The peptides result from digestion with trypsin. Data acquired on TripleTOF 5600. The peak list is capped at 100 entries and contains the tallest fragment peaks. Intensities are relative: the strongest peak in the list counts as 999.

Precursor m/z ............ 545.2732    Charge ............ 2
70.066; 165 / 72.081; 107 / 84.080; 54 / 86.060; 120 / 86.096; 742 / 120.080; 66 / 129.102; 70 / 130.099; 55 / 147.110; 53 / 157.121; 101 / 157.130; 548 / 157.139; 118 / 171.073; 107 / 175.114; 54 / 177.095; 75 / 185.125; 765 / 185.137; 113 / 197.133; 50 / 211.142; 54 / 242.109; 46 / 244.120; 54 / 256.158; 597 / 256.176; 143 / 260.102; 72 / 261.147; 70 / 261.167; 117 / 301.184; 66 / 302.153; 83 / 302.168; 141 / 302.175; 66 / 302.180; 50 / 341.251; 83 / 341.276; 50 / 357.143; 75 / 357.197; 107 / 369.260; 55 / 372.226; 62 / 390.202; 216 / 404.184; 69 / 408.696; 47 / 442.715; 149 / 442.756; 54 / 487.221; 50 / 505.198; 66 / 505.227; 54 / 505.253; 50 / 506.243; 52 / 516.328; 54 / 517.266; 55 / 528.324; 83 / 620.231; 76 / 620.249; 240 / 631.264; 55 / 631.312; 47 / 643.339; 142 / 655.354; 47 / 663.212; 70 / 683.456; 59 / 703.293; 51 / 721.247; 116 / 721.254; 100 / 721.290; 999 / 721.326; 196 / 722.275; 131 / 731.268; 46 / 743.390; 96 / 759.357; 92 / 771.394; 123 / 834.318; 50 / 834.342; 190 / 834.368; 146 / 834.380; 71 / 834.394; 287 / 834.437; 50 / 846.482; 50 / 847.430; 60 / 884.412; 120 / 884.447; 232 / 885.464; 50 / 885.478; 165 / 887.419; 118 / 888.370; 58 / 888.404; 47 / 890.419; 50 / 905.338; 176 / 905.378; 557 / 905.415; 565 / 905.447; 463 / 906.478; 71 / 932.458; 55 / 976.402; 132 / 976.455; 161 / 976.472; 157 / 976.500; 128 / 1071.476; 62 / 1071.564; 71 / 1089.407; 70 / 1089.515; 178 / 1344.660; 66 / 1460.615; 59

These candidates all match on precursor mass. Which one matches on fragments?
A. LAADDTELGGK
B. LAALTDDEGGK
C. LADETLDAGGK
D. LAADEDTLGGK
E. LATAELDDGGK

Answer: B
The b and y ions that match come to 7 for A, 12 for B, 6 for C, 7 for D and 5 for E.

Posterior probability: 0.99
Peak annotations: 84.080: imm(K-NH3); 86.096: imm(L/I); 129.102: y1-H2O; 147.110: y1; 157.130: a2; 185.125: b2; 244.120: y3-NH3; 256.158: b3; 261.147: y3; 341.251: a4; 369.260: b4; 390.202: y4; 408.696: y8-H2O++; 487.221: y5-H2O; 505.227: y5; 620.249: y6; 703.293: y7-H2O; 721.290: y7; 834.380: y8; 887.419: y9-H2O; 888.404: y9-NH3; 905.415: y9; 976.455: y10